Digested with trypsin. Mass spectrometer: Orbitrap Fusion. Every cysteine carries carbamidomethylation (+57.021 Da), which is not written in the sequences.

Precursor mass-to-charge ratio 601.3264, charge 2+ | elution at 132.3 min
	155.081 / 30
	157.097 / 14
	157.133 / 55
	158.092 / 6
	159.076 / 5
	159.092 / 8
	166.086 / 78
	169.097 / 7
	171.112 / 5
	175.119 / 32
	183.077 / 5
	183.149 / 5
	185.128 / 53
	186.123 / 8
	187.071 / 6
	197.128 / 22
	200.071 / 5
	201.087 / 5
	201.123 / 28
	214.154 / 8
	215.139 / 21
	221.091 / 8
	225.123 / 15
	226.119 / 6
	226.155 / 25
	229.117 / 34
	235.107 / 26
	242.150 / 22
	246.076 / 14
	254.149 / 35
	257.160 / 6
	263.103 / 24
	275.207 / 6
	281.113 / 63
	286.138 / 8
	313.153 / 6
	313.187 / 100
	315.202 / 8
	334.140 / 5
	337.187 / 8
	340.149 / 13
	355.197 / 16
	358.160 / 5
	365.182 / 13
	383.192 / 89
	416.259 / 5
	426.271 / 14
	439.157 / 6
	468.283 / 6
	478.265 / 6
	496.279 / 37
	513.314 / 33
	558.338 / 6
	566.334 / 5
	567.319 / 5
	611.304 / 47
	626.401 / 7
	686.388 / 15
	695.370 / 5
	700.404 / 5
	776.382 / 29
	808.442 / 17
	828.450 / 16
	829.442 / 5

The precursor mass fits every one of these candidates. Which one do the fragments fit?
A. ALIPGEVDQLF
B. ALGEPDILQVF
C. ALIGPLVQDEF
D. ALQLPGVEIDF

ALQLPGVEIDF, option D.

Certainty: almost certain, 99%
Fragment matches: {"b3": 313.187, "PGVE internal": 383.192, "y1": 166.086, "y2": 281.113, "a2": 157.133, "b2": 185.128, "PGVEID internal": 611.304, "PGVEI internal": 496.279, "PGV internal": 254.149, "y7": 776.382, "y2-H2O": 263.103, "b4": 426.271, "EID-H2O internal": 340.149, "GVE internal": 286.138, "EID internal": 358.160}